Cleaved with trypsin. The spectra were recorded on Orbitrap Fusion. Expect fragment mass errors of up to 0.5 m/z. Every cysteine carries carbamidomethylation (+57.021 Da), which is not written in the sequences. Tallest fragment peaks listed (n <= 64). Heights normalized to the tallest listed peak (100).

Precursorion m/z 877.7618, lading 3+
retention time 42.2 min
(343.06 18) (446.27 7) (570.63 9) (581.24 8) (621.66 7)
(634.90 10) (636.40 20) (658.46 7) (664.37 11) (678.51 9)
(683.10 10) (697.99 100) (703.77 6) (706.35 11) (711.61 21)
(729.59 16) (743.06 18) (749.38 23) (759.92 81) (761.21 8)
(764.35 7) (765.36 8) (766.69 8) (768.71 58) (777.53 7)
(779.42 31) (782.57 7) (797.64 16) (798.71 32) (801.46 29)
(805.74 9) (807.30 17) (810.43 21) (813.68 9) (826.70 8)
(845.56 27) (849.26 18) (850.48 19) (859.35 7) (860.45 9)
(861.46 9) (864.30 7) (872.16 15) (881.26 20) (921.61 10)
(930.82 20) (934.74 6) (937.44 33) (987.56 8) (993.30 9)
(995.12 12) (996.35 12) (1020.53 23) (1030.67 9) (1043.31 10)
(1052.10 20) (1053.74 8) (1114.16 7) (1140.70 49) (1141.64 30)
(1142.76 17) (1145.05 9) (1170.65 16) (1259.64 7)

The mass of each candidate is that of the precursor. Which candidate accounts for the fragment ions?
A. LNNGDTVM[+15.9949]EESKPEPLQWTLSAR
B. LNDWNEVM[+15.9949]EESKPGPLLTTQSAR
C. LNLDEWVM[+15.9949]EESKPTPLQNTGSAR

B
Matched b and y ions stand at 4 for A, 15 for B and 7 for C.

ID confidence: 0.99
Assigned peaks:
- b3, 343.06
- y12^2+, 634.90
- y13^2+, 678.51
- y14^2+, 743.06
- y15^2+, 807.30
- y16^2+, 881.26
- y17^2+, 930.82
- y18^2+, 995.12
- y19^2+, 1052.10
- y11, 1140.70
- y11 isotope, 1141.64
- y20^2+, 1145.05